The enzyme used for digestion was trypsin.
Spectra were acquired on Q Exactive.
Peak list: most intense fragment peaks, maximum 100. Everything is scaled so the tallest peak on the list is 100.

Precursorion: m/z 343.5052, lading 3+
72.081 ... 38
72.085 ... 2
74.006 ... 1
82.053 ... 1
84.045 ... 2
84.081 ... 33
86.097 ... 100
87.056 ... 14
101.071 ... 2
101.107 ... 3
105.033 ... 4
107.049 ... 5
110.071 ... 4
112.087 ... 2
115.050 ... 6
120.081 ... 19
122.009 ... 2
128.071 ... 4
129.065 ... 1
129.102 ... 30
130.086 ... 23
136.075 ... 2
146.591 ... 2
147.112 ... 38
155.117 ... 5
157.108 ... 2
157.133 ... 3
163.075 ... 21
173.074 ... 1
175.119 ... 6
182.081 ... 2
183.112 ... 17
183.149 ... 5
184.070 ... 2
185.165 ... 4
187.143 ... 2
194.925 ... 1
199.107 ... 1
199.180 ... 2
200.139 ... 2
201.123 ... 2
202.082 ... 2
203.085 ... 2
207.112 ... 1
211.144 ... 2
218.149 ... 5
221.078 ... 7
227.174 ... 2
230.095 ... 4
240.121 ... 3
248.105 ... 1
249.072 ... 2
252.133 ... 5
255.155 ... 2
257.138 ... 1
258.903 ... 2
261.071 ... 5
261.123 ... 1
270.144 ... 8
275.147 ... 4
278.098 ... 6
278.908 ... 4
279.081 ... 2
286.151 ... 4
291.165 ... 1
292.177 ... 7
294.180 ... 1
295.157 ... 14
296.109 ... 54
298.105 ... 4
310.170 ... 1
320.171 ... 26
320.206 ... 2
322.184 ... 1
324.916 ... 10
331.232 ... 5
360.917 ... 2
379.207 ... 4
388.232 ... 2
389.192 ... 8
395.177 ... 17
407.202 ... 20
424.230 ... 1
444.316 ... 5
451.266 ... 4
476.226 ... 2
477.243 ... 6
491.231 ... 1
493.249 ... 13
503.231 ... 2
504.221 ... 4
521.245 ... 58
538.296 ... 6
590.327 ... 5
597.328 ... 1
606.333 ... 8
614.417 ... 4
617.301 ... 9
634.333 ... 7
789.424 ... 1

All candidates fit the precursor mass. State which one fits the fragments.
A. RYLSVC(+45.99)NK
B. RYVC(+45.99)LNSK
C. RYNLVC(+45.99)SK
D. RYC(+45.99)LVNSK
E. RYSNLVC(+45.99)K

The answer is E, RYSNLVC(+45.99)K. The b and y ion matches total 2 for A, 2 for B, 2 for C, 2 for D and 8 for E.

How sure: 0.99
Peak annotations: 86.097 (Imm-L/I); 521.245 (b4); 296.109 (y2); 72.081 (Imm-V); 147.112 (y1); 84.081 (Imm-K-NH3); 129.102 (y1-H2O); 320.171 (b2); 130.086 (y1-NH3); 407.202 (b3); 395.177 (y3); 87.056 (Imm-N); 493.249 (a4); 617.301 (b5-NH3); 389.192 (b3-H2O); 606.333 (a5); 634.333 (b5); 292.177 (a2); 221.078 (int. VC(+45.99)-CO); 278.098 (y2-H2O); 379.207 (a3); 504.221 (b4-NH3); 101.107 (Imm-K); 136.075 (Imm-Y); 279.081 (y2-NH3); 503.231 (b4-H2O); 112.087 (Imm-R-NH3); 249.072 (int. VC(+45.99)); 202.082 (int. SN); 184.070 (int. SN-H2O); 261.123 (b4++); 491.231 (y4-NH3)